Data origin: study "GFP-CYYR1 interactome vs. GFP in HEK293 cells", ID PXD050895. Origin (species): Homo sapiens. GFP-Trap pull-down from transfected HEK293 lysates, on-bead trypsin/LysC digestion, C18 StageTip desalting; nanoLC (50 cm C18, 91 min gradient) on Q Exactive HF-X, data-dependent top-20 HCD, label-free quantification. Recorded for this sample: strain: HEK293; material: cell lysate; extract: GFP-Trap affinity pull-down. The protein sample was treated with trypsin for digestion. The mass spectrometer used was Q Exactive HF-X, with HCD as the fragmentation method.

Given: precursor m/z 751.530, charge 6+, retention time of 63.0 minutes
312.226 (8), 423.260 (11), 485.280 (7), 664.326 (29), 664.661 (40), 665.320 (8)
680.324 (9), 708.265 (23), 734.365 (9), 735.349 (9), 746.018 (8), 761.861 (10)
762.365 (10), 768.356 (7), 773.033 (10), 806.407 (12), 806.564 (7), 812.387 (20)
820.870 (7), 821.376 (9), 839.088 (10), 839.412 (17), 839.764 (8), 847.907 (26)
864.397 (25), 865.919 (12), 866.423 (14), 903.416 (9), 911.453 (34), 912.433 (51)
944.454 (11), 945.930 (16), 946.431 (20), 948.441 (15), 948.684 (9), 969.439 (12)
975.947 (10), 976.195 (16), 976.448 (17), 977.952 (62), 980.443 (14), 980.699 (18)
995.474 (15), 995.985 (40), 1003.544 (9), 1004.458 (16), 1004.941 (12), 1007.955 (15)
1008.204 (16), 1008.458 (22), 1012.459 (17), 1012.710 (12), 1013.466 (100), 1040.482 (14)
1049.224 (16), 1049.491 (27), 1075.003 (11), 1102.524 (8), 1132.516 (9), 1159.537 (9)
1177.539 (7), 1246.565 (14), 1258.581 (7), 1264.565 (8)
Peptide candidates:
1. VVIFQQEQENKIQSHSRGEYNVYSTFQSHEPEFDYLK (probable, 90%)
Modifications: none | Theoretical neutral mass: 4503.1408 Da | Matched intensity: 21% | Bonds covered: 10 of 36 | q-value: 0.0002 | Observed mass: 4503.136 Da
Peak annotations:
312.226 (8) b(3), 423.260 (11) y(3), 485.280 (7) ?, 664.326 (29) ?, 664.661 (40) ?, 665.320 (8) ?
680.324 (9) ?, 708.265 (23) ?, 734.365 (9) ?, 735.349 (9) ?, 746.018 (8) ?, 761.861 (10) y(12)-NH3 2+
762.365 (10) y(12)-NH3 2+ M+1, 768.356 (7) ?, 773.033 (10) ?, 806.407 (12) ?, 806.564 (7) ?, 812.387 (20) ?
820.870 (7) y(13) 2+, 821.376 (9) y(13) 2+ M+1, 839.088 (10) b(21) 3+, 839.412 (17) ?, 839.764 (8) ?, 847.907 (26) ?
864.397 (25) y(14) 2+, 865.919 (12) ?, 866.423 (14) ?, 903.416 (9) ?, 911.453 (34) y(7), 912.433 (51) ?
944.454 (11) ?, 945.930 (16) y(15) 2+, 946.431 (20) y(15) 2+ M+1, 948.441 (15) ?, 948.684 (9) ?, 969.439 (12) ?
975.947 (10) ?, 976.195 (16) ?, 976.448 (17) ?, 977.952 (62) ?, 980.443 (14) ?, 980.699 (18) ?
995.474 (15) y(16) 2+, 995.985 (40) ?, 1003.544 (9) ?, 1004.458 (16) ?, 1004.941 (12) ?, 1007.955 (15) ?
1008.204 (16) ?, 1008.458 (22) ?, 1012.459 (17) ?, 1012.710 (12) ?, 1013.466 (100) ?, 1040.482 (14) y(8)
1049.224 (16) ?, 1049.491 (27) ?, 1075.003 (11) ?, 1102.524 (8) ?, 1132.516 (9) ?, 1159.537 (9) y(9)-H2O
1177.539 (7) y(9), 1246.565 (14) y(10)-H2O, 1258.581 (7) ?, 1264.565 (8) y(10)